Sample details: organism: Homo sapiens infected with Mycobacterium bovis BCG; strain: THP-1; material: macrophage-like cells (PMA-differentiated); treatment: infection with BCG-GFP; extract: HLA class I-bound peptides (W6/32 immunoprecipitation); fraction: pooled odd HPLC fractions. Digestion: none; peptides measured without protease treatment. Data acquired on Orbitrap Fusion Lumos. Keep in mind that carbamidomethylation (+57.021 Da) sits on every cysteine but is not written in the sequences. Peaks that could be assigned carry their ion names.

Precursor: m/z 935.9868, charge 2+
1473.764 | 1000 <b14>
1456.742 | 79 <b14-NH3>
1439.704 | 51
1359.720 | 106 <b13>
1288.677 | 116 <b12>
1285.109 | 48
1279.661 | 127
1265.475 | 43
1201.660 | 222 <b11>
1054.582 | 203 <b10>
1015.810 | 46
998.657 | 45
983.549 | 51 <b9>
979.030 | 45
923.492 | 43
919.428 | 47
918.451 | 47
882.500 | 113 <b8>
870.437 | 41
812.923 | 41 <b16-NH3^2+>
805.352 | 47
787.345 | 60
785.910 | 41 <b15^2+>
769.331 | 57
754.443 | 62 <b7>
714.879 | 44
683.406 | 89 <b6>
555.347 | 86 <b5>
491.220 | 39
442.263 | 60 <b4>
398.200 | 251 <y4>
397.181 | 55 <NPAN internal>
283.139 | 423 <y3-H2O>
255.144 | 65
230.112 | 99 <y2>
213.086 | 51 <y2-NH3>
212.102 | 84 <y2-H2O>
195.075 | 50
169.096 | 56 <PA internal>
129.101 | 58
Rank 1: VDKVIQAQTAFSANPANP [almost certain]
Mods: none | Chemical formula: C82H131N23O27 | Calculated mass: 1869.9585 Da | Mass error: +0.3 ppm | Share of listed intensity explained: 77% | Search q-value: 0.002 | Protein match: Syntenin-1 (SDCBP, O00560) | Protein positions: 12-29 | Measured neutral mass: 1869.959 Da | Residues whose order the peaks leave open: V1-V4, N17-P18